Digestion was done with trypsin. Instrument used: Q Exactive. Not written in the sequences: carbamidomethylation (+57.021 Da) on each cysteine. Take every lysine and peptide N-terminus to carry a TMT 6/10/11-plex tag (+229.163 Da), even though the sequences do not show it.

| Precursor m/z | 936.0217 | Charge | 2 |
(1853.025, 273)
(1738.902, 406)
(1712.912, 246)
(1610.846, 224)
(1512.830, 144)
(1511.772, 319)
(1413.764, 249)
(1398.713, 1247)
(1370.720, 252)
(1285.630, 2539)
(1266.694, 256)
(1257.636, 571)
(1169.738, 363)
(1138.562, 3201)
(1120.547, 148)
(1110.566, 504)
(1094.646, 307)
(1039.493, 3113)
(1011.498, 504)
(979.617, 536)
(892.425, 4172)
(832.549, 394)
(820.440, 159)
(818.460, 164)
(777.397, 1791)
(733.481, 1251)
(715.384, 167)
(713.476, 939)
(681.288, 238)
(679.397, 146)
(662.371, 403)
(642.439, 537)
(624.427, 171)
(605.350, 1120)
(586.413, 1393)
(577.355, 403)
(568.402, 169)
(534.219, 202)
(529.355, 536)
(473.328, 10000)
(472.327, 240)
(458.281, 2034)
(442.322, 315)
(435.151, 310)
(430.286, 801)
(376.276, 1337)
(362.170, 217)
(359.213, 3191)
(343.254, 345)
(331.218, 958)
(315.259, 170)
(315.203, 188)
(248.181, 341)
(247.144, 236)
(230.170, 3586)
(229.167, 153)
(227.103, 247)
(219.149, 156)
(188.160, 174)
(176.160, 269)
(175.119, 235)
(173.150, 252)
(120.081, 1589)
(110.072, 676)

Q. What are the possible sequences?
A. EVFGDDFVFLPK, near certain, 99%

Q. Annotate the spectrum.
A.
| m/z | ion |
|---|---|
| 120.081 | F immonium |
| 219.149 | internal VF-28 |
| 230.170 | tag ion |
| 247.144 | internal VF |
| 331.218 | a1 |
| 359.213 | b1 |
| 362.170 | internal DFV |
| 376.276 | y1 |
| 430.286 | a2 |
| 435.151 | internal FGDD |
| 458.281 | b2 |
| 473.328 | y2 |
| 568.402 | y3-18 |
| 577.355 | a3 |
| 586.413 | y3 |
| 605.350 | b3 |
| 662.371 | b4 |
| 733.481 | y4 |
| 777.397 | b5 |
| 832.549 | y5 |
| 892.425 | b6 |
| 979.617 | y6 |
| 1011.498 | a7 |
| 1039.493 | b7 |
| 1094.646 | y7 |
| 1110.566 | a8 |
| 1120.547 | b8-18 |
| 1138.562 | b8 |
| 1257.636 | a9 |
| 1266.694 | y9 |
| 1285.630 | b9 |
| 1370.720 | a10 |
| 1398.713 | b10 |
| 1413.764 | y10 |
| 1512.830 | y11 |

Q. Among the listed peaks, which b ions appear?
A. b1, b2, b3, b4, b5, b6, b7, b8, b9 and b10.